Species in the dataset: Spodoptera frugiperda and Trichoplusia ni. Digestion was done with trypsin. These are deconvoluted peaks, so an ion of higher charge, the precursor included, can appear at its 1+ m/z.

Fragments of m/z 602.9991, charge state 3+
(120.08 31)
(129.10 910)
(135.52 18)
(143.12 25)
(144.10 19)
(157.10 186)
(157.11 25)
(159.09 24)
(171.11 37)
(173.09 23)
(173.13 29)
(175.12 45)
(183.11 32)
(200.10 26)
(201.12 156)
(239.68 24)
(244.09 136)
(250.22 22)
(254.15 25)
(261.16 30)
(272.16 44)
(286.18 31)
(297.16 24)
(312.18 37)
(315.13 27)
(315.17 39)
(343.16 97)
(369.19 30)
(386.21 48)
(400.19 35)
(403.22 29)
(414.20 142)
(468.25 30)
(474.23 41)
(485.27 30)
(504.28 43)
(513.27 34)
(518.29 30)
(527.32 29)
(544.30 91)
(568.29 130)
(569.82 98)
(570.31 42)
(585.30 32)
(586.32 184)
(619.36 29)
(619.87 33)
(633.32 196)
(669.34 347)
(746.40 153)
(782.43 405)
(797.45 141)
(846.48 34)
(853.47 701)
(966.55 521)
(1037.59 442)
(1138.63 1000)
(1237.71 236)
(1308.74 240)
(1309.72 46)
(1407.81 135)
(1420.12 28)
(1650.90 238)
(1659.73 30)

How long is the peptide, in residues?
The peptide is 18 residues long.

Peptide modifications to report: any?
No reportable modification.

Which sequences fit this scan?
1. GVGGEVAVTALALTQQHR, 99%

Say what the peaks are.
ion	m/z
a2	129.10
internal VA-CO	143.12
b2	157.10
y1-H2O	157.11
internal VA	171.11
internal TA	173.09
internal VT-CO	173.13
y1	175.12
internal VT-H2O	183.11
internal VT	201.12
internal GGE	244.09
internal AVT	272.16
internal TAL	286.18
y2	312.18
internal VGGE	343.16
b5	400.19
y4	568.29
y10(2+)	569.82
y11(2+)	619.36
y6	782.43
y15(2+)	797.45
y7	853.47
y8	966.55
y9	1037.59
b13	1138.63
y11	1237.71
y12	1308.74
y13	1407.81
y16	1650.90

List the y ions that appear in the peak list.
y1, y2, y4, y6, y7, y8, y9, y10, y11, y12, y13, y15 and y16.

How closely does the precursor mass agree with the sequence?
Calculated m/z 602.9989 implies an error of +0.4 ppm.

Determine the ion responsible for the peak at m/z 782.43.
m/z 782.43 = y6; the last 6 residues (LTQQHR), charge 1+.